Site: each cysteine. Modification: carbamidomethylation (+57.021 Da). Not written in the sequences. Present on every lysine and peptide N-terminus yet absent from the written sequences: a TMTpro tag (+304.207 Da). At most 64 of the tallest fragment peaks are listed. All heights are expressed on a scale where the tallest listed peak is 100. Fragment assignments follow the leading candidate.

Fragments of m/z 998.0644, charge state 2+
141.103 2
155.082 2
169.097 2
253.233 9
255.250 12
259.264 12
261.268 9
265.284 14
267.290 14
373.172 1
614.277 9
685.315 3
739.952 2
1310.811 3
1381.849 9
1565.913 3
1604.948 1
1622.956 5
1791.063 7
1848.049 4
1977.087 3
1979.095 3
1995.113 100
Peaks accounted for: y4 = 373.172, y7 = 614.277, y8 = 685.315, b8^2+ = 739.952, b6 = 1310.811, b7 = 1381.849, b9 = 1565.913, b10-H2O = 1604.948, b10 = 1622.956, b12 = 1791.063, b13 = 1848.049, parent = 1995.113
Peptide call: KFQQGIAPSGPAGE
P(correct): 0.99
Elemental formula: C77[13C]14H145N19[15N]4O26
Explained intensity: 64%
Backbone bonds with an ion: 7 of 13
Observed mass: 1994.114 Da

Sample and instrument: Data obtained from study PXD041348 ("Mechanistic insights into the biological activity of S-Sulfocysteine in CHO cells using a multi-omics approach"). The sample originates from Cricetulus griseus. Conditions of this sample: run type: fraction series; strain: CHO-K1 GS; material: cells; extract: tryptic peptides, high pH reversed-phase fraction; fraction: fraction 3. Proteins were subjected to digestion with trypsin. Spectrometer: timsTOF Pro.